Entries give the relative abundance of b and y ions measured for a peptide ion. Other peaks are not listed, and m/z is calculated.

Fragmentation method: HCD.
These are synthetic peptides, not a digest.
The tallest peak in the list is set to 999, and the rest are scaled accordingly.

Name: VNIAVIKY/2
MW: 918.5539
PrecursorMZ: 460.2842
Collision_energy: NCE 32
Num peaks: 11
182.08 80 y1
214.12 999 b2
310.18 829 y2
327.20 140 b3
398.24 310 b4
423.26 260 y3
497.31 50 b5
522.33 170 y4
593.37 390 y5
706.45 170 y6
820.49 160 y7

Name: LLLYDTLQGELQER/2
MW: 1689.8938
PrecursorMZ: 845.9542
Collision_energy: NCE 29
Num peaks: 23
175.12 110 y1
227.18 999 b2
304.16 110 y2
340.26 370 b3
430.22 10 y7++
432.22 150 y3
503.32 40 b4
545.30 210 y4
618.35 40 b5
674.35 100 y5
676.33 20 y11++
719.40 90 b6
731.37 829 y6
732.87 20 y12++
832.48 40 b7
859.43 699 y7
960.54 10 b8
972.51 350 y8
1073.56 430 y9
1146.60 10 b10
1188.59 669 y10
1351.65 609 y11
1464.73 270 y12

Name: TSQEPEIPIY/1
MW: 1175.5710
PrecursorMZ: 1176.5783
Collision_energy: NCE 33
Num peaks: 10
189.09 50 b2
295.17 100 y2
317.15 210 b3
392.22 999 y3
446.19 939 b4
505.30 190 y4
543.24 140 b5
672.28 509 b6
731.40 190 y6
785.37 679 b7

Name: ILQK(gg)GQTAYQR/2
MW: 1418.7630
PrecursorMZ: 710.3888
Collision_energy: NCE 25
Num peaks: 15
175.12 150 y1
227.18 110 b2
303.18 190 y2
355.23 270 b3
466.24 200 y3
533.28 100 y8++
537.28 170 y4
638.33 280 y5
653.85 539 y10++
782.45 100 b6
823.41 999 y7
954.54 130 b8
1065.54 629 y8
1117.60 90 b9
1193.60 350 y9

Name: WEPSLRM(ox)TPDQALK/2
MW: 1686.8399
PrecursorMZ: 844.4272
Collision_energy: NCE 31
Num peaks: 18
147.11 178 y1
260.20 178 y2
316.13 196 b2
331.23 71 y3
459.29 250 y4
557.77 36 b9++
671.37 125 y6
679.31 54 b11++
686.87 999 y12++
714.83 125 b12++
751.39 54 y13++
769.40 18 b6
771.37 54 b13++
1017.48 71 b8
1229.56 161 b10
1372.73 125 y12
1428.66 54 b12
1541.74 18 b13

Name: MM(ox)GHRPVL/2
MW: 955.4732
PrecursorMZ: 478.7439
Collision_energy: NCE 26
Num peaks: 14
132.10 42 y1
279.08 170 b2
311.20 42 y5++
328.22 149 y3
336.10 42 b3
339.71 128 y6++
363.66 21 b6++
413.22 383 y7++
473.16 64 b4
484.32 170 y4
621.38 149 y5
629.26 170 b5
678.40 999 y6
825.44 128 y7

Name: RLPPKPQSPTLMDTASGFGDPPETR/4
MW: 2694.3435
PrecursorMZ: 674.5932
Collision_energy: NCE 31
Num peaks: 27
175.12 93 y1
270.19 175 b2
276.17 51 y2
300.16 206 y5++
367.25 21 b3
502.26 93 y4
521.62 21 b14+++
551.82 31 b10++
574.31 21 b16+++
592.39 21 b5
599.31 999 y5
608.36 206 b11++
642.34 41 b18+++
661.34 31 b19+++
673.88 124 b12++
714.34 51 y6
731.40 247 b13++
771.36 165 y7
781.92 82 b14++
817.44 51 b15++
860.96 31 b16++
889.47 72 b17++
918.43 51 y8
963.00 41 b18++
975.45 62 y9
1049.03 21 b20++
1062.49 51 y10

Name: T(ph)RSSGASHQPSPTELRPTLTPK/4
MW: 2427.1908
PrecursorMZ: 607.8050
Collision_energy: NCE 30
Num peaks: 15
147.11 30 y1
244.17 220 y2
345.21 10 y3
432.67 20 b8++
463.30 100 y8++
479.61 40 y13+++
496.70 30 b9++
567.98 20 y15+++
626.87 180 y11++
656.40 20 y6
670.38 90 y12++
695.34 20 b19+++
697.70 10 y20+++
718.91 999 y13++
782.94 50 y14++

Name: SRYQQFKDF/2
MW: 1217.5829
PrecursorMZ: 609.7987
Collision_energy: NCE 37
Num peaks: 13
166.09 200 y1
244.14 200 b2
268.13 140 b4++
281.11 140 y2
332.16 60 b5++
407.20 130 b3
409.21 180 y3
527.26 519 b8++
535.26 559 b4
663.32 999 b5
810.39 699 b6
938.48 200 b7
1053.51 60 b8

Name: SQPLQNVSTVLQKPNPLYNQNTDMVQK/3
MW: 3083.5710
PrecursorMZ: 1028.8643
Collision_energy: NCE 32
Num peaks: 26
147.11 121 y1
216.10 999 b2
275.17 333 y2
313.15 182 b3
374.24 182 y3
426.23 121 b4
505.28 272 y4
554.29 91 b5
620.31 151 y5
721.35 121 y6
725.85 151 y12++
767.40 91 b7
831.40 121 y14++
835.40 182 y7
895.45 91 y15++
963.46 151 y8
1016.02 121 y17++
1065.55 61 y18++
1077.50 333 y9
1240.56 272 y10
1266.15 91 y22++
1353.65 91 y11
1435.25 91 y25++
1450.70 333 y12
1661.80 454 y14
1789.89 91 y15

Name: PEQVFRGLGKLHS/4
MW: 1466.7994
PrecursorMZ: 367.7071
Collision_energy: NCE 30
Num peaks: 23
106.05 529 y1
227.10 569 b2
243.11 999 y2
271.16 140 y5++
338.87 40 y9+++
355.16 480 b3
356.19 509 y3
371.89 60 y10+++
379.20 100 b6++
407.71 310 b7++
409.24 210 b11+++
414.58 50 y11+++
434.26 230 y8++
454.23 80 b4
454.93 90 b12+++
484.29 100 y4
492.77 80 b9++
507.80 829 y9++
541.31 340 y5
557.33 669 y10++
613.36 160 b11++
621.36 100 y11++
711.41 70 y7

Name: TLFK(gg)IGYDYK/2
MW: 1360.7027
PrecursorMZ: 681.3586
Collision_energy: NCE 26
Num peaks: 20
147.11 80 y1
215.14 420 b2
310.18 360 y2
362.21 80 b3
425.20 100 y3
500.76 50 y7++
574.29 999 y8++
588.27 110 y4
604.35 210 b4
630.83 110 y9++
645.29 609 y5
717.43 230 b5
758.37 629 y6
774.45 50 b6
937.51 50 b7
1000.51 410 y7
1052.54 130 b8
1147.58 749 y8
1215.60 50 b9
1260.66 10 y9

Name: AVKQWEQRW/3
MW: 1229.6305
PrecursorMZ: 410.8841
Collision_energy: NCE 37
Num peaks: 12
171.11 140 b2
205.10 290 y1
299.21 20 b3
361.20 180 y2
427.27 120 b4
489.26 999 y3
530.77 100 y7++
613.35 20 b5
618.30 789 y4
804.38 829 y5
932.44 579 y6
1060.53 20 y7